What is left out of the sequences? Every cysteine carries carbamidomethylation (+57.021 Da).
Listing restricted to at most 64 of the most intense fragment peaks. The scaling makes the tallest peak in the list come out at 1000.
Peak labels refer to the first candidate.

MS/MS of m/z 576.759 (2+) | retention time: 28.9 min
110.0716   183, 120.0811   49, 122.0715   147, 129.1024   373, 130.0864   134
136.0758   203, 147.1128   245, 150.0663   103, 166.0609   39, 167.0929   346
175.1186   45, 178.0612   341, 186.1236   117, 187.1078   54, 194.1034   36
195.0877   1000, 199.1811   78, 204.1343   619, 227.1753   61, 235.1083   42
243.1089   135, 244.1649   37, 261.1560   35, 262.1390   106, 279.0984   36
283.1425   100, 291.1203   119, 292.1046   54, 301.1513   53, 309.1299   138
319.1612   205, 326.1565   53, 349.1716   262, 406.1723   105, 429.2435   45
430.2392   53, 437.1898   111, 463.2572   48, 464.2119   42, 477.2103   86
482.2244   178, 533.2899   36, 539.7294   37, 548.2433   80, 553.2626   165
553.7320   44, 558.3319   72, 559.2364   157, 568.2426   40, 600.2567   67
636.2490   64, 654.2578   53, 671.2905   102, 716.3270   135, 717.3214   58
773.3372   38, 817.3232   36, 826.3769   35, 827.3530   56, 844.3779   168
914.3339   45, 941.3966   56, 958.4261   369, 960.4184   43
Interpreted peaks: 110.0716: H immonium | 129.1024: y1-H2O+ | 130.0864: y1-NH3+ | 136.0758: Y immonium | 147.1128: y1+ | 167.0929: a2+ | 186.1236: y2-H2O+ | 187.1078: y2-NH3+ | 195.0877: b2+ | 204.1343: y2+ | 235.1083: int(YA) | 243.1089: int(NQ) | 279.0984: int(YD) | 291.1203: b3-H2O+ | 292.1046: b3-NH3+ | 301.1513: y3-H2O+ | 309.1299: b3+ | 319.1612: y3+ | 406.1723: int(NQY) | 437.1898: b4+ | 464.2119: y4-H2O+ | 477.2103: int(NQYA) | 482.2244: y4+ | 539.7294: y9-NH3++ | 548.2433: y9++ | 553.2626: y5+ | 568.2426: p-NH3++ | 600.2567: b5+ | 654.2578: b6-NH3+ | 671.2905: b6+ | 716.3270: y6+ | 817.3232: b7-NH3+ | 826.3769: y7-H2O+ | 827.3530: y7-NH3+ | 844.3779: y7+ | 941.3966: y8-NH3+ | 958.4261: y8+
Rank 1: GHNQYAYDGK
Match confidence: high, 99%
Runners-up: none found
Modified residues: none; Chemical formula: C50H69N15O17; Cleavages seen: 9 of 9; Neutral mass: 1151.503 Da; Residues the ladder does not order: none

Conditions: Species: Homo sapiens. Fragmentation technique: HCD.